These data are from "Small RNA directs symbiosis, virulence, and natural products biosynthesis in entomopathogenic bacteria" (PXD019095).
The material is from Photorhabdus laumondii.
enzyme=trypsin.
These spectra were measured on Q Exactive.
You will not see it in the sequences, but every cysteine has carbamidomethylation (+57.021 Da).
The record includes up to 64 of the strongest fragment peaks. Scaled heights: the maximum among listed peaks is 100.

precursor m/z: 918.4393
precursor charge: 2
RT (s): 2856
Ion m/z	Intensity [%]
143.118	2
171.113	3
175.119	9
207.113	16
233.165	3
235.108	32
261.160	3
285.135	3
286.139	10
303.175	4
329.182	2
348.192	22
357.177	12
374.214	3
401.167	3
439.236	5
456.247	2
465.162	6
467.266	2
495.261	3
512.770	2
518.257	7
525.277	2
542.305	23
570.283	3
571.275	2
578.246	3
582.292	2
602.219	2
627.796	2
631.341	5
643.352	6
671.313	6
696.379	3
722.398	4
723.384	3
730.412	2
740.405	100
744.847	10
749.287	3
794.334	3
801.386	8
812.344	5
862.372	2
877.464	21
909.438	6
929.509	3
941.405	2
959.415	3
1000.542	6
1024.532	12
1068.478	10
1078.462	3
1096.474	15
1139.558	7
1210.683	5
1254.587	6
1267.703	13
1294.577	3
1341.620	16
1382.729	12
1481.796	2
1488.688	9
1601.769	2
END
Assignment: SFLFSDDFHPTPAAQR
Probability correct: 99%
Next best: none in contention
Modified residues: none
Formula: C84H118N22O25
Calculated mass: 1834.8638 Da
Share of listed intensity explained: 79%
Cleavages seen: 13 of 15
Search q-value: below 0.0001
Organism: Photorhabdus laumondii
Order taken from the database: S1-F2, P12-A13
Fragment annotation:
y7 740.405
b2 235.108
y5 542.305
b3 348.192
y8 877.464
y12 1341.620
a2 207.113
b9 1096.474
y9 1024.532
y13++ 744.847
a9 1068.478
y1 175.119
y13 1488.688
y14++ 801.386
y10 1139.558
y11 1254.587
p-H2O++ 909.438
y12++ 671.313
y6 643.352
int FSDD 465.162
b7 812.344
y8++ 439.236
y2 303.175
y7-H2O 722.398
b4 495.261
y10++ 570.283
int FH 285.135
int FL 261.160
y7-NH3 723.384
b11 1294.577
y3 374.214
b9-H2O 1078.462
b8 959.415
int FL-CO 233.165
b7-H2O 794.334
y5-NH3 525.277
b8-H2O 941.405
y11++ 627.796
y14 1601.769
a4 467.266
y9++ 512.770
b5 582.292